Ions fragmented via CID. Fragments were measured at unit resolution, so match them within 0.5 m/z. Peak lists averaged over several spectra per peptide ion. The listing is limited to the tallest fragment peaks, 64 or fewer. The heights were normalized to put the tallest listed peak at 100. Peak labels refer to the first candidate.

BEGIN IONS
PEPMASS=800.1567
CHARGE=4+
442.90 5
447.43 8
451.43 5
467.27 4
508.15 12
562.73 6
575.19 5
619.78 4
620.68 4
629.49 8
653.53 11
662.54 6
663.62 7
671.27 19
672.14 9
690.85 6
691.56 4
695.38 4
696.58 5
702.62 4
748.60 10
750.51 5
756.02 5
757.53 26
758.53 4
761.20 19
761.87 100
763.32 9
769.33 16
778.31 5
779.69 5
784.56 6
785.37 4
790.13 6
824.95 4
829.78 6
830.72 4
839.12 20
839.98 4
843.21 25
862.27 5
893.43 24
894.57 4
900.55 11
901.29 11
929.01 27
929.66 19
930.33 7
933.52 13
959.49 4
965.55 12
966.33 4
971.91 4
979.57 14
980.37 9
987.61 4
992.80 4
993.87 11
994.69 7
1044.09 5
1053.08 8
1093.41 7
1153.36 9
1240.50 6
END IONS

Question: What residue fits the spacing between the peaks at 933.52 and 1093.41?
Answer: Measured gap 159.89 versus residue mass 160.03: a match to cysteine (C) with carbamidomethylation.

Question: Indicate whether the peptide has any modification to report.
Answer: Yes - an iTRAQ 8-plex tag on the N-terminus, carbamidomethylation on C3, carbamidomethylation on C6, an iTRAQ 8-plex tag on K14 and an iTRAQ 8-plex tag on K19.

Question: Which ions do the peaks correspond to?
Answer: 451.43 y1 +K(itraq8), 695.38 y3 +ED, 893.43 y5 +PT, 447.43 y5^2, 761.87 y8^2 +PVK(itraq8), 843.21 y9^2 +Y, 900.55 y10^2 +D, 929.01 y11^2 +G, 979.57 y12^2 +T, 653.53 y12^3, 1053.08 y13^2 +F, 862.27 b4, 933.52 b5 +A, 1093.41 b6 +C(cam), 1240.50 b7 +F, 757.53 b10^2 +TGD, 839.12 b11^2 +Y, 1153.36 b14^2 +PVK(itraq8), 748.60 b10-H2O^2, 671.27 a3 or b8^2, 894.57 y5 iso1

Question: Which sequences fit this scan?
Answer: (itraq8)-SFC(cam)YAC(cam)FTGDYPVK(itraq8)PTEDK(itraq8)
Est. probability: 0.99
Other contenders: none in contention

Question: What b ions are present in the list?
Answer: b4, b5, b6, b7, b10, b11 and b14.

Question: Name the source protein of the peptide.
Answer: Amidophosphoribosyltransferase 2, chloroplastic (ASE2, Q9STG9), residues 518 to 536.